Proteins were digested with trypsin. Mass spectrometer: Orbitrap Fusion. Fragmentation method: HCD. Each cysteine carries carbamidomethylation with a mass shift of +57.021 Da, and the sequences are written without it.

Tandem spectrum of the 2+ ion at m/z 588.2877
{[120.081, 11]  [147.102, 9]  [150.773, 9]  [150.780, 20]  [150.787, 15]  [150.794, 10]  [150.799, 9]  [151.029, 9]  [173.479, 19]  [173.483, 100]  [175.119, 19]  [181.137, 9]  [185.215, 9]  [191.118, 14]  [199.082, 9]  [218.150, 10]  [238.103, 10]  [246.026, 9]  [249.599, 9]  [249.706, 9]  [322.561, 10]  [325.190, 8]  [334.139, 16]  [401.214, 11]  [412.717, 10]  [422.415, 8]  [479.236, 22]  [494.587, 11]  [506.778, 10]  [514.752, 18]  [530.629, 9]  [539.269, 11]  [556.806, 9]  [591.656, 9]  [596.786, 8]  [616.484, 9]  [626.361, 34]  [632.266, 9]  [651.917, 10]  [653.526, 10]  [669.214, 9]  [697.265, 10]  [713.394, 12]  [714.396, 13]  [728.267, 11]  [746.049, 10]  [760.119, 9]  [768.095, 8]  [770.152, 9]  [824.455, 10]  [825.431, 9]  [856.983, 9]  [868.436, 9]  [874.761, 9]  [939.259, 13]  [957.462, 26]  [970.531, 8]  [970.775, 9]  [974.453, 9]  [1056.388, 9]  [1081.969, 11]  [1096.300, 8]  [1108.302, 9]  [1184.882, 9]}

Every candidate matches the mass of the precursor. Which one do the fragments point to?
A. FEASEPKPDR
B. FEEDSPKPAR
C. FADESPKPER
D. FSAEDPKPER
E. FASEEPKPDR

C
b and y ion matches: 2 for A, 2 for B, 8 for C, 4 for D and 4 for E.

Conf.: 99%
Ion assignments:
- 120.08: imm F
- 175.12: y1
- 191.12: a2
- 334.14: b3
- 401.21: y3
- 412.72: y7-H2O++
- 479.24: y8++
- 514.75: y9++
- 626.36: y5
- 713.39: y6
- 957.46: y8